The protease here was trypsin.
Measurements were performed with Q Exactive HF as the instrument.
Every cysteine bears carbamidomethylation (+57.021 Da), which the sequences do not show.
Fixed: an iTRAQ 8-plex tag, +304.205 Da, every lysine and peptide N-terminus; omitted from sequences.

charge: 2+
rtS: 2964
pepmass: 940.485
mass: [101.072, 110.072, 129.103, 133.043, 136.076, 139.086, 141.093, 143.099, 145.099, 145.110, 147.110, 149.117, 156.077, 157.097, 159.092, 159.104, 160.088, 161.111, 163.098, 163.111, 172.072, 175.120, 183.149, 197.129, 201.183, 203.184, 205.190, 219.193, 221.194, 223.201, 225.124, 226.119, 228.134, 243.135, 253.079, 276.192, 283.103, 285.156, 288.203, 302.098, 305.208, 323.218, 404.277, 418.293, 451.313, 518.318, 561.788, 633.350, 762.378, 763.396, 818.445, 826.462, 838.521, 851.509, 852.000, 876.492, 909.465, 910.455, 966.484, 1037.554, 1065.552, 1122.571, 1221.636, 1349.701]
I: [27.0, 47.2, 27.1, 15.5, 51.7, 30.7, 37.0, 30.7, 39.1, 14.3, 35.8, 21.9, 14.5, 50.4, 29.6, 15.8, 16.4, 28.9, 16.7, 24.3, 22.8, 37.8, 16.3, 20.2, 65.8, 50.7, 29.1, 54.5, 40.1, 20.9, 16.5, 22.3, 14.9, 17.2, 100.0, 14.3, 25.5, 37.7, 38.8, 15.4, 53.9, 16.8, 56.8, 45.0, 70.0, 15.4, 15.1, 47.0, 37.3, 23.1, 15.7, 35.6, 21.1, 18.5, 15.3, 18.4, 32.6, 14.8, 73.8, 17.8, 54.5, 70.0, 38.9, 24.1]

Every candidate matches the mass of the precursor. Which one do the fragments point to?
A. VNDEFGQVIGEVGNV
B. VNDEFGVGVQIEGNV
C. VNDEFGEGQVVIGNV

Answer: B (VNDEFGVGVQIEGNV).

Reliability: confident
Annotation: imm. Q 101.072 | GVQ internal 285.156 | b1 404.277 | b2 518.318 | b3 633.350 | b5 909.465 | b6 966.484 | a7 1037.554 | b7 1065.552 | b8 1122.571 | b9 1221.636 | b10 1349.701